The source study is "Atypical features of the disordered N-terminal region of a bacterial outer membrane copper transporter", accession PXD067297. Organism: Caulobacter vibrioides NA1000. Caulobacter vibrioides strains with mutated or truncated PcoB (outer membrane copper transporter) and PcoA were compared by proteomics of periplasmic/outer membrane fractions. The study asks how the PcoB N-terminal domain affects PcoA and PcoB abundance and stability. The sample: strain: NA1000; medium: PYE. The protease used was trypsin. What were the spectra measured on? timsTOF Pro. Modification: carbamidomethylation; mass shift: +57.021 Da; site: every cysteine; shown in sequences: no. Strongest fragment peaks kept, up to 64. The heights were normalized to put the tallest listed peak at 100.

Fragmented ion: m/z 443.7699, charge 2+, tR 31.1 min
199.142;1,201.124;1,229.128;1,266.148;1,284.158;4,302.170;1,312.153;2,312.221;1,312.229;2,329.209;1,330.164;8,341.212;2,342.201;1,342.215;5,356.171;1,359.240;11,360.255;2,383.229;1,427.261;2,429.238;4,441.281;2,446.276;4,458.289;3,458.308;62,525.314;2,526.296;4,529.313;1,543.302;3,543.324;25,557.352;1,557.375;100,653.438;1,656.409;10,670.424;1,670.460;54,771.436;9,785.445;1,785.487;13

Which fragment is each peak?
{"229.13": "y2-NH3", "302.17": "a3", "312.15": "b3-H2O", "312.23": "int(IVV)", "330.16": "b3", "342.22": "y3-NH3", "359.24": "y3", "429.24": "b4", "441.28": "y4-NH3", "458.31": "y4", "557.38": "y5", "653.44": "y6-NH3", "670.46": "y6", "785.49": "y7"}

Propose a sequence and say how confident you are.
1. TDIVVLAR (confidence 0.99)
Likely interfering peptide: IDLPTAVR (2+), giving b3 342.20, y5 543.32, y6 656.41, y7 771.44